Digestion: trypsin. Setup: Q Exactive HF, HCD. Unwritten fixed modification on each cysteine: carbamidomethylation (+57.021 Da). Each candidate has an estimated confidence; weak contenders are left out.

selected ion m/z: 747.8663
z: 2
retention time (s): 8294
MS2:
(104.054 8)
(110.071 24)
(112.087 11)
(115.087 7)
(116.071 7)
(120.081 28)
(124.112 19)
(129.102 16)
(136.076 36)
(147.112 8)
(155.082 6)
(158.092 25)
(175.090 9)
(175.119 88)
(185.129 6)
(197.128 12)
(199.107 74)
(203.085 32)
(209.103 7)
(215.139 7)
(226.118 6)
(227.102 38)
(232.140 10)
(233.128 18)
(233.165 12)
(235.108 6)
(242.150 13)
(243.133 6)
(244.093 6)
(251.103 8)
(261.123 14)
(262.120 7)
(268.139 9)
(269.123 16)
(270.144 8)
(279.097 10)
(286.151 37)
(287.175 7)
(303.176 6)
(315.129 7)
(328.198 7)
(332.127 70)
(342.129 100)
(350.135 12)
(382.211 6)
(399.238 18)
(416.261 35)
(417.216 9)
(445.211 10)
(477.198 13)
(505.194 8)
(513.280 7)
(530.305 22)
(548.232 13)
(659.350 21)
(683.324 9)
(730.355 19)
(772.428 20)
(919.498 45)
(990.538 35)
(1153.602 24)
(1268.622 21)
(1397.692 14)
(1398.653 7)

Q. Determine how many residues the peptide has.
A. It contains 13 residues.

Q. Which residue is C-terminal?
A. That is arginine (R).

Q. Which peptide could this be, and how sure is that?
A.
1. PEDYAFIENALGR (0.99)

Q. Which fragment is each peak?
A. imm R-NH3 = 112.087 | imm F = 120.081 | imm Y = 136.076 | y1-NH3 = 158.092 | y1 = 175.119 | int(AL) = 185.129 | a2 = 199.107 | int(IE-CO) = 215.139 | b2 = 227.102 | y2 = 232.140 | int(YA) = 235.108 | int(ALG) = 242.150 | int(IE) = 243.133 | int(EN) = 244.093 | int(DY-CO) = 251.103 | int(DY) = 279.097 | int(ENA) = 315.129 | y3-NH3 = 328.198 | b3 = 342.129 | int(DYA) = 350.135 | y4-NH3 = 399.238 | y4 = 416.261 | a4 = 477.198 | b4 = 505.194 | y5-NH3 = 513.280 | y5 = 530.305 | y6 = 659.350 | y7 = 772.428 | y8 = 919.498 | y9 = 990.538 | y10 = 1153.602 | y11 = 1268.622

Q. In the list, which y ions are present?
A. y1, y2, y4, y5, y6, y7, y8, y9, y10 and y11.

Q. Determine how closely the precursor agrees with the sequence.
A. From the calculated m/z, 747.8648, an error of +2.0 ppm follows.

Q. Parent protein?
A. cGMP-dependent protein kinase (CL-PK2, Q9FXQ0), residues 42 to 54 (not unique: other genes encoding it, 1).